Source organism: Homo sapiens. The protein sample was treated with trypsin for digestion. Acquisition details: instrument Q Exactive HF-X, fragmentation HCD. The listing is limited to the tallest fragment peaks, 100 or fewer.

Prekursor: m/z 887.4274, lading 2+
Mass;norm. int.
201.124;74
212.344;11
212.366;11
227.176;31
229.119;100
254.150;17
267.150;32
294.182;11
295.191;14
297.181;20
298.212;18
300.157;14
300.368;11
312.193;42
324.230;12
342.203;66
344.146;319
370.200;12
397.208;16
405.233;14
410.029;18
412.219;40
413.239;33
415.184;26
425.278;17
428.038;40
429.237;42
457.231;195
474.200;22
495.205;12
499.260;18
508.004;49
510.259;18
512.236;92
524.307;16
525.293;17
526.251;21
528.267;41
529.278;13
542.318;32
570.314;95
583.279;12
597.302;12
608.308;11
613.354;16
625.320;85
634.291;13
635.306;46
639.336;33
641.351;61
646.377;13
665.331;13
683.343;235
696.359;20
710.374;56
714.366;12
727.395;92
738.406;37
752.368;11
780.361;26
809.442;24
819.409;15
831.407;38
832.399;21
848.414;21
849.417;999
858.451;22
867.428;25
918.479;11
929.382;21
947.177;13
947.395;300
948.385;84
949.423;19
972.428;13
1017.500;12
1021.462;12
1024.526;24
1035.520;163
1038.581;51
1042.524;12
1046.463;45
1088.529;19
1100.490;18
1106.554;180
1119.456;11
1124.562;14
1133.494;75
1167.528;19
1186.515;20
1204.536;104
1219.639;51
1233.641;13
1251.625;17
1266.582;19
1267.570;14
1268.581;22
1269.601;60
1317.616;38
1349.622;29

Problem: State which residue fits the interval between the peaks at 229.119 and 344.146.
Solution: A residue mass of 115.027, that of aspartate (D), matches the observed gap of 115.027.

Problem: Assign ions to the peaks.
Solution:
* 499.26 = y5
* 683.34 = y7 +PS
* 947.40 = y9 +PS(ph)
* 474.20 = y9^2+
* 1046.46 = y10 +V
* 1133.49 = y11 +S
* 1204.54 = y12 +A
* 1317.62 = y13 +L
* 229.12 = b2 +DL
* 344.15 = b3 +D
* 457.23 = b4 +L
* 570.31 = b5 +L
* 641.35 = b6 +A
* 665.33 = y7-H2O
* 752.37 = y8-H3PO4
* 849.42 = y9-H3PO4
* 929.38 = y9-H2O
* 1035.52 = y11-H3PO4
* 1106.55 = y12-H3PO4
* 1186.52 = y12-H2O
* 1219.64 = y13-H3PO4
* 710.37 = b7-H2O
* 809.44 = b8-H2O
* 201.12 = a2
* 429.24 = a4
* 542.32 = a5
* 613.35 = a6
* 227.18 = internal LL
* 298.21 = internal LLA
* 342.20 = internal LDL
* 413.24 = internal DLLA

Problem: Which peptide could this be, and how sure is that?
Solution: DLDLLASVPS(ph)PSSSGSR(+6) (secure)

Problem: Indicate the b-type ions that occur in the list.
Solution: b2, b3, b4, b5 and b6.

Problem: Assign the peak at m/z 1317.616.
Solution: m/z 1317.616 is y13: the last 13 residues (LASVPSPSSSGSR), charge 1+.